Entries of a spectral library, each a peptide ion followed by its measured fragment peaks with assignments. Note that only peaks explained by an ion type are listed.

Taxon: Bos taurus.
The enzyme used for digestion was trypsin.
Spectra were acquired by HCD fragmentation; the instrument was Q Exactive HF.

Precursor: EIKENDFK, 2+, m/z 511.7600
120.081 30 Imm-F
129.102 100 y1-H2O
130.086 28 y1-NH3
147.113 63 y1
215.139 77 a2
225.125 6 b2-H2O
276.172 11 y2-H2O
294.181 95 y2
341.108 8 internal END-H2O
359.118 6 internal END
377.144 6 internal NDF
390.697 16 y6++
409.206 6 y3
447.243 8 y7++
482.264 14 b4-H2O
487.212 31 internal KEND
502.755 31 parent-H2O++
523.250 19 y4
596.308 10 b5-H2O
634.281 20 y5-H2O
652.291 49 y5
711.329 39 b6-H2O
762.387 7 y6-H2O
763.364 8 y6-NH3
780.387 65 y6
P(correct): 0.99

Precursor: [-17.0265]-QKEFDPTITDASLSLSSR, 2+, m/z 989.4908
120.080 8 Imm-F
175.119 13 y1
199.109 4 internal PT
201.125 5 internal SL
222.124 4 b2-H2O
240.134 18 b2
349.181 7 y3
351.168 11 b3-H2O
369.178 14 b3
462.266 4 y4
488.252 9 a4
516.245 12 b4
549.293 8 y5
613.269 4 b5-H2O
631.270 53 b5
674.369 7 y13++
749.414 9 y7
820.453 21 y8
829.370 8 b7
925.450 11 y17-NH3++
935.476 13 y9
942.456 6 b8
980.980 7 parent-NH3++
1036.524 46 y10
1149.617 17 y11
1250.648 11 y12
1329.691 8 y13-H2O
1347.709 100 y13
1462.744 14 y14
1609.808 4 y15
P(correct): 0.99

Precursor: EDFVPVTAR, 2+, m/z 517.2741
120.081 54 Imm-F
158.092 9 y1-NH3
175.118 51 y1
227.068 7 b2-H2O
245.077 34 b2
272.170 11 y5++
392.144 7 b3
543.323 100 y5
642.397 9 y6
789.461 10 y7
P(correct): 0.85